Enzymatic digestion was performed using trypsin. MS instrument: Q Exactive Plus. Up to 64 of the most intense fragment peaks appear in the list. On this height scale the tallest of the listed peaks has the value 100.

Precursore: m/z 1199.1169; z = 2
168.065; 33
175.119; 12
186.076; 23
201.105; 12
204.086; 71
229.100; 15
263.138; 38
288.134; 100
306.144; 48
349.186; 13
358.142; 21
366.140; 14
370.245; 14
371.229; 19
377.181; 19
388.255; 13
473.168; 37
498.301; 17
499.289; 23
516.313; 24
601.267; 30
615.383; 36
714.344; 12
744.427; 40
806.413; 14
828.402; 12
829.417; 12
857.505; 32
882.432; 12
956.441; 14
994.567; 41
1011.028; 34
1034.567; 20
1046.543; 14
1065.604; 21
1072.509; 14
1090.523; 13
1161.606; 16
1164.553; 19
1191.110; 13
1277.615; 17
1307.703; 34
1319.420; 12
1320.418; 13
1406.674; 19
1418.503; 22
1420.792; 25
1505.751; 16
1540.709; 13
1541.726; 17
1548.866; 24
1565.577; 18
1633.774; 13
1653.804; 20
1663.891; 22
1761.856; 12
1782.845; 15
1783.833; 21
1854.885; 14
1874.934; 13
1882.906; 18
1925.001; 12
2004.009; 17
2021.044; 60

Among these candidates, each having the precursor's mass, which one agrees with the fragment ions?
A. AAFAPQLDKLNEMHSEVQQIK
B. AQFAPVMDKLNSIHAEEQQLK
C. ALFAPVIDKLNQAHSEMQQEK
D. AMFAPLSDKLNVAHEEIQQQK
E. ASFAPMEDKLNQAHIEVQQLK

E: ASFAPMEDKLNQAHIEVQQLK.

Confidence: 99%
What each peak is: PM-CO internal at 201.105; PM internal at 229.100; b3-H2O at 288.134; b3 at 306.144; a4 at 349.186; PME internal at 358.142; y3-H2O at 370.245; y3-NH3 at 371.229; b4 at 377.181; y3 at 388.255; PMED internal at 473.168; y4-H2O at 498.301; y4-NH3 at 499.289; y4 at 516.313; PMEDK internal at 601.267; y5 at 615.383; PMEDKL internal at 714.344; y6 at 744.427; y7 at 857.505; y8 at 994.567; y17(2+) at 1011.028; y18(2+) at 1046.543; y9 at 1065.604; b10-H2O at 1072.509; b10 at 1090.523; y11 at 1307.703; y12 at 1420.792; b14 at 1540.709; b15 at 1653.804; b16 at 1782.845; b16 13C at 1783.833; y17-NH3 at 2004.009; y17 at 2021.044